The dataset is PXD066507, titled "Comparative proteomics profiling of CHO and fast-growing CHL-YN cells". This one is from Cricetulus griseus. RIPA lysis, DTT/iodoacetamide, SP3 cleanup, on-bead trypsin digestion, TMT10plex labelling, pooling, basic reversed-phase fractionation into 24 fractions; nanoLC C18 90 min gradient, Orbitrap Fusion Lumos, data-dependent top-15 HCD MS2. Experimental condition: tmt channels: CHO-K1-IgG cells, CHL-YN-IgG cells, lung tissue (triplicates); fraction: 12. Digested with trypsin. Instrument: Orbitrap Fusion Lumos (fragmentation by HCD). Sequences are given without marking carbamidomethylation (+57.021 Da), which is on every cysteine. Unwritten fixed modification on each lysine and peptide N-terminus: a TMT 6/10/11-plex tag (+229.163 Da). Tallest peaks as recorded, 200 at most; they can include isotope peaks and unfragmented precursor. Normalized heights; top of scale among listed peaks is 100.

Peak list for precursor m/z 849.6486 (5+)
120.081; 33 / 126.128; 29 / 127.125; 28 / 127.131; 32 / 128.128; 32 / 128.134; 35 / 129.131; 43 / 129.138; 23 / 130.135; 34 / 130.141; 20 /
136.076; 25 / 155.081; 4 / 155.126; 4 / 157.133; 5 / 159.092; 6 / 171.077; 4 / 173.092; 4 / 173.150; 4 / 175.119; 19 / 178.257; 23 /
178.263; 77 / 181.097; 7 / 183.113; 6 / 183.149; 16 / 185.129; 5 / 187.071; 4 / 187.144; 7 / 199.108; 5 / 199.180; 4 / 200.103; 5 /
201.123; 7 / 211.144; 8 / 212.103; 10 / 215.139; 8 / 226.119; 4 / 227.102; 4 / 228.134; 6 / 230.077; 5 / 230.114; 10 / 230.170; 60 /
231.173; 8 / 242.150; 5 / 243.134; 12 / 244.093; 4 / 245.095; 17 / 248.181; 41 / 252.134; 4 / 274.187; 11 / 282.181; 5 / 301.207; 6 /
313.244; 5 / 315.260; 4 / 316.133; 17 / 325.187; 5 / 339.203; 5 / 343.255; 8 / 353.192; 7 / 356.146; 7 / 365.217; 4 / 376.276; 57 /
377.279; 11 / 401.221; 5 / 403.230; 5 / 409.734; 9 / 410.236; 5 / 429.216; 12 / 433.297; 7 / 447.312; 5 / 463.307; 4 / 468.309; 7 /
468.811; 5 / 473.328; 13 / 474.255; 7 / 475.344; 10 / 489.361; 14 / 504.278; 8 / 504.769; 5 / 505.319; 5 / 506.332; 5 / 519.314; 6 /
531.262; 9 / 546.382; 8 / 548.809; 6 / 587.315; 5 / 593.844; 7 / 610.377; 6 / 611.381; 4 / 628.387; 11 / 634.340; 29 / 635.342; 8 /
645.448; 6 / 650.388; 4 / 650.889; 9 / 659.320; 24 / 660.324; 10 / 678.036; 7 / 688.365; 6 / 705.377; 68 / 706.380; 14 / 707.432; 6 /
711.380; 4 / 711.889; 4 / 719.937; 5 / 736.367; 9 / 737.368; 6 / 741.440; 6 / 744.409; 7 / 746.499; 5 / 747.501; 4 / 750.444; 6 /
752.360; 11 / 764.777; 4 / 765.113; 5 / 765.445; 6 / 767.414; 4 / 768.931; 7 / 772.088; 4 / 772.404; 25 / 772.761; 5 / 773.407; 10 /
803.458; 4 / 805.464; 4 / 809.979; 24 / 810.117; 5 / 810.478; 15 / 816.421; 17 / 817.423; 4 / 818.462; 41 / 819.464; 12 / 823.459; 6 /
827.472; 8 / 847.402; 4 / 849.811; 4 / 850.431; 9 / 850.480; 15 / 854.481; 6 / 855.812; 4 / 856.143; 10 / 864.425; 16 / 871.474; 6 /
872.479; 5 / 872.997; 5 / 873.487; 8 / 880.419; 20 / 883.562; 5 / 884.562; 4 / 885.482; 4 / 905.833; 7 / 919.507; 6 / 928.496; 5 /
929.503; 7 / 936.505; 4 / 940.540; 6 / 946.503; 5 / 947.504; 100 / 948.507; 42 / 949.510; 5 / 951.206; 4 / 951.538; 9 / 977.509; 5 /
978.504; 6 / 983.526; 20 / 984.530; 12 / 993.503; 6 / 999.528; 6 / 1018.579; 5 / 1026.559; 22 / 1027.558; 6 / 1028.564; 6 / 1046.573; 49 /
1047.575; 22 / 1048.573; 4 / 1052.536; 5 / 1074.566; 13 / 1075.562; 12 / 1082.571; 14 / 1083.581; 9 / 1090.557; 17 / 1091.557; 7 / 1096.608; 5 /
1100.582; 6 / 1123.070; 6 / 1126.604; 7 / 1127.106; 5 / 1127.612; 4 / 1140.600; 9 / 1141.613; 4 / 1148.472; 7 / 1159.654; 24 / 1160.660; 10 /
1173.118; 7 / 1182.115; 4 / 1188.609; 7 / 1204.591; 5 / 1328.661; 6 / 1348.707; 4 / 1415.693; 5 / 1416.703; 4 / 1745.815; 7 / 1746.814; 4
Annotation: y1 +K at 376.276; y2 +L at 489.361; y3 +G at 546.382; y4 +V at 645.448; y5 +T at 746.499; y6 +H at 883.562; y12^2+ at 768.931; b3 +EGD at 531.262; b4 +Q at 659.320; b5 +I at 772.404; b6 +V at 871.474; b7 +G at 928.496; b8 +A at 999.528; b9 +T at 1100.582; a5 at 744.409; immonium F at 120.081; immonium Y at 136.076; intact tag at 230.170; reporter ion at 126.128; reporter ion at 127.125; reporter ion at 127.131; reporter ion at 128.128; reporter ion at 128.134; reporter ion at 129.131; reporter ion at 129.138; reporter ion at 130.135; reporter ion at 130.141; intact tag M+1 at 231.173; y1 M+1 at 377.279; b4 M+1 at 660.324; y5 M+1 at 747.501; b5 M+1 at 773.407; b6 M+1 at 872.479; y6 M+1 at 884.562
Ranking:
1. EGDQIVGATIYFDNLQSGEVTQLLNTMGHHTVGLK, 90%
Precursor mass error: +1.8 ppm
Matched intensity: 28%
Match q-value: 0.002
Observed mass: 4243.207 Da
Residues the ladder does not order: E1-D3, I10-L23, L24-H29